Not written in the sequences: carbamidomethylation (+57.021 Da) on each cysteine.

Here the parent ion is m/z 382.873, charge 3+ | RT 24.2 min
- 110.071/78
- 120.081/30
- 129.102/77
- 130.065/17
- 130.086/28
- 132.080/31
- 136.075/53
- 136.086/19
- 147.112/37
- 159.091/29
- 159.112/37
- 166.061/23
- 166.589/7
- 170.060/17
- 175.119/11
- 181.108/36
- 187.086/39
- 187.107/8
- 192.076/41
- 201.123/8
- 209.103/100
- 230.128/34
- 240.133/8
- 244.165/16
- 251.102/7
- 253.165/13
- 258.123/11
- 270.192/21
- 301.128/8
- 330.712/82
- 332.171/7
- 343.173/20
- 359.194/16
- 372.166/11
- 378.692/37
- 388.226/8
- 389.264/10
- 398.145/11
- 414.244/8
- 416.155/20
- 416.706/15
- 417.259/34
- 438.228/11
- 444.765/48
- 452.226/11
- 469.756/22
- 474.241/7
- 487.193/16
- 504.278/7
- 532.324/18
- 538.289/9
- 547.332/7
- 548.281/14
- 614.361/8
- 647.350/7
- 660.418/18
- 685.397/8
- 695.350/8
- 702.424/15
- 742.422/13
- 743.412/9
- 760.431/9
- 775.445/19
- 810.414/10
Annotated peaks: 110.071 is imm(H) | 136.075 is imm(Y) | 175.119 is y1 | 181.108 is a2 | 209.103 is b2 | 359.194 is y9+++ | 372.166 is b3 | 388.226 is y7++ | 469.756 is y8++ | 538.289 is y9++ | 647.350 is y6 | 775.445 is y7
Proposed peptide: AHYKAADSKR
Certainty: probable, 95%
Alternative assignments: none close
Monoisotopic mass: 1145.5942 Da | Intensity explained: 26% | Protein's organism: Homo sapiens | Order not fixed by the main ion series: A5-K9

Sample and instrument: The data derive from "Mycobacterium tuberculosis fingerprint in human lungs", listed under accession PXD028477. Species listed for the study: Homo sapiens and Mycobacterium tuberculosis H37Rv. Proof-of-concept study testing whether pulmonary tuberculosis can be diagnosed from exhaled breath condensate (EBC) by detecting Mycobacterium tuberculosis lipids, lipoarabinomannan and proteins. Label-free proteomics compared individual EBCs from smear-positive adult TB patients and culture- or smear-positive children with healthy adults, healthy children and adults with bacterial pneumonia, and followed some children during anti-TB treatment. EBC lyophilised; 35 µg protein in 5% SDS, TCEP/chloroacetamide, S-Trap trypsin digestion; nanoLC C18 50 cm, 60 min gradient, Q Exactive HF-X DDA top12 HCD; Mascot search against human and M. tuberculosis H37Rv. The sample: material: exhaled breath condensate; extract: total protein, trypsin digest. Cleaved with trypsin. Which instrument? Q Exactive HF-X.